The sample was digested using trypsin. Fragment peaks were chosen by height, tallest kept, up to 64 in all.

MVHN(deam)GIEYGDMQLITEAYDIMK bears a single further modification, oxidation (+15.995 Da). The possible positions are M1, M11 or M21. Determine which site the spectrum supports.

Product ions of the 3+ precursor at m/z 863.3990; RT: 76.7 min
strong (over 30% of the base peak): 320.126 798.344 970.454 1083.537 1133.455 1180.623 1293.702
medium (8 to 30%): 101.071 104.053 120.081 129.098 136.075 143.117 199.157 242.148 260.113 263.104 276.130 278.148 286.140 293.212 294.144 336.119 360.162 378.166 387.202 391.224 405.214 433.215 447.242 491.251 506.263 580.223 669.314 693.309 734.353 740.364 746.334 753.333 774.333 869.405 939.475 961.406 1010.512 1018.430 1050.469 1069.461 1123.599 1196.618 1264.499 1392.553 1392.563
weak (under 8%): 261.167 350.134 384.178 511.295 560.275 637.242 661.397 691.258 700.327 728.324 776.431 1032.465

It is on M1, making the peptide M(ox)VHN(deam)GIEYGDMQLITEAYDIMK. With the modification on M1 there is a fit to b7 at 798.344, b8 at 961.406 and b10 at 1133.455; with it on M11 there is not. The ions b7 at 798.344, y8 at 970.454 and b10 at 1133.455 fit M1 and not M21.

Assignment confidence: 0.90
Peaks accounted for: 506.263 y4 | 740.364 y6 | 869.405 y7 | 970.454 y8 | 1083.537 y9 | 1196.618 y10 | 798.344 b7 | 961.406 b8 | 1018.430 b9 | 1133.455 b10 | 1264.499 b11 | 1392.553 b12 | 1069.461 b10-64 | 242.148 internal-QL | 286.140 internal-N(deam)GI | 336.119 internal-YGD | 350.134 internal-EYG | 101.071 imm Q | 104.053 imm M | 136.075 imm Y